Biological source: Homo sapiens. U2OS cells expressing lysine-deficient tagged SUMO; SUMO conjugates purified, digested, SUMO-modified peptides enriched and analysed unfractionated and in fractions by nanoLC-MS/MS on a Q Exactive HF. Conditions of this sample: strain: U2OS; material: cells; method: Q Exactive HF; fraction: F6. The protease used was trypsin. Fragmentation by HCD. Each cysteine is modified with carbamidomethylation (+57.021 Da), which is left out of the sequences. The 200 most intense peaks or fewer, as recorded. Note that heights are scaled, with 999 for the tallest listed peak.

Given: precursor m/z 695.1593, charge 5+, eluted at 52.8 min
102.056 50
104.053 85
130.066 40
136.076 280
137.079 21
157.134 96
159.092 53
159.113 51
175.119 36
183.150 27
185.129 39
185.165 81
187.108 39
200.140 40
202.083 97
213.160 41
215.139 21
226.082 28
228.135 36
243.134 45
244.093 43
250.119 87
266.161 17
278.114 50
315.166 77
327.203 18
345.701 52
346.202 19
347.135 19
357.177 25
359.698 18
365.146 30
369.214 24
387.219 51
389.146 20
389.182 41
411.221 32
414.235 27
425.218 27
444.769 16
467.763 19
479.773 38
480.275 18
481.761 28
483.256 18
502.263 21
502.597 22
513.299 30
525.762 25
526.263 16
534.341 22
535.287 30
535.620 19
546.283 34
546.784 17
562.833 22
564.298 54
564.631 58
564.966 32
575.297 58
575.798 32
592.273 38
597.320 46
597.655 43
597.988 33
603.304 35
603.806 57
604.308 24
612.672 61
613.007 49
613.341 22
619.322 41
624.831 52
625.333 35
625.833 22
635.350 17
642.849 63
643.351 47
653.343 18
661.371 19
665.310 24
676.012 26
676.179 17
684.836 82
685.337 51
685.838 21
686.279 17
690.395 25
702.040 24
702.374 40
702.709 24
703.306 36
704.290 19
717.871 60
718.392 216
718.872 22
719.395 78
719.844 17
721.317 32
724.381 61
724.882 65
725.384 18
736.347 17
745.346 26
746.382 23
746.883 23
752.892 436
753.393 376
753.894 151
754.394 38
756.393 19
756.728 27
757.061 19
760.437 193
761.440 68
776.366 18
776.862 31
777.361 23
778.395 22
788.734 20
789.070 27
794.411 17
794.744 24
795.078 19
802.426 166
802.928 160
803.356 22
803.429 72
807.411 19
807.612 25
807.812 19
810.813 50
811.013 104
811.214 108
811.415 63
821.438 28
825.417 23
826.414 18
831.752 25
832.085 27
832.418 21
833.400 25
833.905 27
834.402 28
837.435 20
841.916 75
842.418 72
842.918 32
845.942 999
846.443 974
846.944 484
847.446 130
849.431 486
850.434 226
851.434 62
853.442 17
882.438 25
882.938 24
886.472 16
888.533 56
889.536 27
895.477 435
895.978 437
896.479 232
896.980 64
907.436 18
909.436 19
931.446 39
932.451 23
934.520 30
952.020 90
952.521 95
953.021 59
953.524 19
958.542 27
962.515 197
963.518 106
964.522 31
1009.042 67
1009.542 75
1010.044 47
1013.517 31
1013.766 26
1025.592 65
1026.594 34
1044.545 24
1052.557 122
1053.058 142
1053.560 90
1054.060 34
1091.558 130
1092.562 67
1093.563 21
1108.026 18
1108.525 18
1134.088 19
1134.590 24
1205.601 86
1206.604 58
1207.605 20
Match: ALYRDVMLENYSNLVSVGYCVHKPEVIFR - 0.99
Formula: C157H243N41O44S2; Precursor mass error: +3.5 ppm; Share of listed intensity explained: 84%; Cleavages seen: 22 of 28; Protein's organism: Homo sapiens; Neutral mass: 3470.760 Da; Order taken from the database: A1-L2, Y3-D5, P24-E25, V26-F28
Matched peaks:
102.056 imm(E)
104.053 imm(M)
136.076 imm(Y)
137.079 imm(Y) isotope
157.134 a2
159.113 int VS-CO
175.119 y1
185.129 b2
185.165 int LV-CO
187.108 int VS
200.140 int NL-CO
202.083 int SN
213.160 int LV
215.139 int LE-CO
226.082 int EN-H2O
228.135 int NL
243.134 int LE
244.093 int EN
250.119 int NY-CO
266.161 int HK
278.114 int NY
315.166 int SNL
327.203 int NLV
347.135 int NYS-H2O
357.177 int LEN
359.698 b6 2+
365.146 int NYS
414.235 int SNLV
425.218 b7 2+
444.769 y7 2+
481.761 b8 2+
483.256 y11 3+
502.263 y12 3+
502.597 y12 3+ isotope
513.299 y8 2+
534.341 y4
535.287 y13 3+
535.620 y13 3+ isotope
546.283 b9 2+
546.784 b9 2+ isotope
562.833 y9 2+
564.298 y14 3+
564.631 y14 3+ isotope
564.966 y14 3+ 2nd isotope
597.320 y15 3+
597.655 y15 3+ isotope
597.988 y15 3+ 2nd isotope
603.304 b10 2+
619.322 b5
642.849 y10 2+
643.351 y10 2+ isotope
684.836 b11 2+
685.337 b11 2+ isotope
685.838 b11 2+ 2nd isotope
690.395 a6
702.040 y18 3+
702.374 y18 3+ isotope
702.709 y18 3+ 2nd isotope
718.392 b6
719.395 b6 isotope
719.844 b12-NH3 2+
724.381 y11 2+
724.882 y11 2+ isotope
725.384 y11 2+ 2nd isotope
752.892 y12 2+
753.393 y12 2+ isotope
753.894 y12 2+ 2nd isotope
754.394 y12 2+ 3rd isotope
756.393 y19 3+
756.728 y19 3+ isotope
757.061 y19 3+ 2nd isotope
760.437 y6
761.440 y6 isotope
776.366 b13-H2O 2+
776.862 b13-NH3 2+
777.361 b13-NH3 2+ isotope
794.411 y20 3+
794.744 y20 3+ isotope
795.078 y20 3+ 2nd isotope
802.426 y13 2+
802.928 y13 2+ isotope
803.429 y13 2+ 2nd isotope
821.438 a7
833.400 b14-NH3 2+
833.905 b14-NH3 2+ isotope
834.402 b14-NH3 2+ 2nd isotope
841.916 b14 2+
842.418 b14 2+ isotope
842.918 b14 2+ 2nd isotope
845.942 y14 2+
846.443 y14 2+ isotope
846.944 y14 2+ 2nd isotope
847.446 y14 2+ 3rd isotope
849.431 b7
850.434 b7 isotope
851.434 b7 2nd isotope
882.438 b15-H2O 2+
882.938 b15-H2O 2+ isotope
886.472 y15-H2O 2+
888.533 y7
889.536 y7 isotope
895.477 y15 2+
895.978 y15 2+ isotope
896.479 y15 2+ 2nd isotope
896.980 y15 2+ 3rd isotope
934.520 a8
952.020 y16 2+
952.521 y16 2+ isotope
953.021 y16 2+ 2nd isotope
953.524 y16 2+ 3rd isotope
962.515 b8
963.518 b8 isotope
964.522 b8 2nd isotope
1009.042 y17 2+
1009.542 y17 2+ isotope
1010.044 y17 2+ 2nd isotope
1025.592 y8
1026.594 y8 isotope
1052.557 y18 2+
1053.058 y18 2+ isotope
1053.560 y18 2+ 2nd isotope
1054.060 y18 2+ 3rd isotope
1091.558 b9
1092.562 b9 isotope
1093.563 b9 2nd isotope
1134.088 y19 2+
1134.590 y19 2+ isotope
1205.601 b10
1206.604 b10 isotope
1207.605 b10 2nd isotope